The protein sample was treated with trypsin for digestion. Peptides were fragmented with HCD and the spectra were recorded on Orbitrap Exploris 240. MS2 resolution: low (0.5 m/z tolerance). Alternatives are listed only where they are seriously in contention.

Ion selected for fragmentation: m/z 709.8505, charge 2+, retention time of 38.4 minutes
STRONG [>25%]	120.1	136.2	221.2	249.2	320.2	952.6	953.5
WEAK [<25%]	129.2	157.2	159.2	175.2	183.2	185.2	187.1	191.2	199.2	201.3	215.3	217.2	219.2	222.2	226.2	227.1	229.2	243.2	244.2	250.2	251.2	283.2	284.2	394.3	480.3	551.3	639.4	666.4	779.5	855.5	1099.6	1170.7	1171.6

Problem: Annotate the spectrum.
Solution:
imm. F 120.1
imm. Y 136.2
y1-18 157.2
y1 175.2
a2 221.2
b2 249.2
b3 320.2
y5 639.4
y7 855.5
y8 952.6
y8 iso1 953.5
y9 1099.6
y10 1170.7
y10 iso1 1171.6

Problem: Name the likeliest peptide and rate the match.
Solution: TFAFPSEYTSLR 99%

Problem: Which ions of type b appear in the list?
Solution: b2 and b3.

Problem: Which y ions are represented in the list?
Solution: y1, y5, y7, y8, y9 and y10.